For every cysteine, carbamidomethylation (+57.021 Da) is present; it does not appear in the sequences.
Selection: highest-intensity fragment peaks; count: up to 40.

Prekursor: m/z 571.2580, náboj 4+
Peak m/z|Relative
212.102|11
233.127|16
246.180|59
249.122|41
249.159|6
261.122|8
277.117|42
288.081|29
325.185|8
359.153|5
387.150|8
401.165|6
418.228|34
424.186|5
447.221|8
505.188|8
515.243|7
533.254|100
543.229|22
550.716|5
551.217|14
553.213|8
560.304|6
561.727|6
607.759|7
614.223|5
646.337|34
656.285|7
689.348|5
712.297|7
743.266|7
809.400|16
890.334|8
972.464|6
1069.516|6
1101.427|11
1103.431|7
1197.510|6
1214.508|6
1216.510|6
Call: FELGLEFPNLPYYIDGDVK, carrying an iron(III) ion in place of three protons (+52.911 Da) at an undetermined site (probable)
From protein: Glutathione S-transferase class-mu 26 kDa isozyme (P08515)
Species: Schistosoma japonicum
Fragment ions: [(212.102, "int. PN"), (233.127, "int. PY-CO"), (246.180, "y2"), (249.122, "a2"), (261.122, "int. PY"), (277.117, "b2"), (288.081, "int. DGD"), (325.185, "int. PNL"), (387.150, "int. DGDV"), (401.165, "int. IDGD"), (418.228, "y4"), (424.186, "int. PYY"), (447.221, "b4"), (515.243, "y5-H2O"), (533.254, "y5"), (560.304, "b5"), (646.337, "y6"), (809.400, "y7"), (972.464, "y8"), (1069.516, "y9")]

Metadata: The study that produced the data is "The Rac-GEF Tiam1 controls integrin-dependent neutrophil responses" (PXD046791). In terms of species, the sample is from Mus musculus. Sample details: material: neutrophils; treatment: fMLP; bait GST-Rac1-G15A; extract: GST-Rac1-G15A pull-down, high-pH reversed-phase fractions. Protein digestion was performed with trypsin. For these measurements the instrument was Orbitrap Fusion Lumos and fragmentation was done by HCD.